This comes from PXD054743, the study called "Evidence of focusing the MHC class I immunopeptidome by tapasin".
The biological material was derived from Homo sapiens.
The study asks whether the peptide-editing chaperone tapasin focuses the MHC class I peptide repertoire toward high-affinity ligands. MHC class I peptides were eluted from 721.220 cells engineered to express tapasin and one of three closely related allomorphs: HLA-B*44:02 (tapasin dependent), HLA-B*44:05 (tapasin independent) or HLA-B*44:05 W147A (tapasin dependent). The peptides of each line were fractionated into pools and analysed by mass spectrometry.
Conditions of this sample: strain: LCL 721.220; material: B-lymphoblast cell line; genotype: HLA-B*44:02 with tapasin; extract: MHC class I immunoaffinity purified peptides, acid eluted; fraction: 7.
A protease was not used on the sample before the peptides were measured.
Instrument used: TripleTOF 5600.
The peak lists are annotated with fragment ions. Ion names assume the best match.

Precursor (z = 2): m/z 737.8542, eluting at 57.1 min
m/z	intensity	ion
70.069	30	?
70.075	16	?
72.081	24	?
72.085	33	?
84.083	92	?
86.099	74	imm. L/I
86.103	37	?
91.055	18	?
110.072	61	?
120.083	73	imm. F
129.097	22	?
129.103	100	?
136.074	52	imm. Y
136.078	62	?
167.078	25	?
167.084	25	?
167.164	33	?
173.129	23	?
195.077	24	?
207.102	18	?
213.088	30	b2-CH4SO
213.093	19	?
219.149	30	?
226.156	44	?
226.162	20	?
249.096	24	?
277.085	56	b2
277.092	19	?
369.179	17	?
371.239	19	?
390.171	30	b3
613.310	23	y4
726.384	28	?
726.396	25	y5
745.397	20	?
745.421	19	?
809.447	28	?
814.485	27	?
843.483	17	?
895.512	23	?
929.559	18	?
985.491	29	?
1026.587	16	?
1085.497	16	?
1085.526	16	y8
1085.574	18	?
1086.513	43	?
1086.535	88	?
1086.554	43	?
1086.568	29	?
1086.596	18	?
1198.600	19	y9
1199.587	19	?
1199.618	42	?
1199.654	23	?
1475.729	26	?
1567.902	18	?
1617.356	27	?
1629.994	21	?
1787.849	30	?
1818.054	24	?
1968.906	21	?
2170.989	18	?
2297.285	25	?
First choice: M(+15.99)EITEELRQYF, probability 90%
Mods: oxidation on M1
Calculated monoisotopic mass: 1473.6810 Da
Precursor mass error: +8.7 ppm
Share of listed intensity explained: 20%
Bond coverage: 4 of 10
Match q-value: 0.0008
Source protein: Gem-associated protein 8 (GEMIN8, Q9NWZ8)
Position in protein: 137-147
Species: Homo sapiens
Neutral mass: 1473.694 Da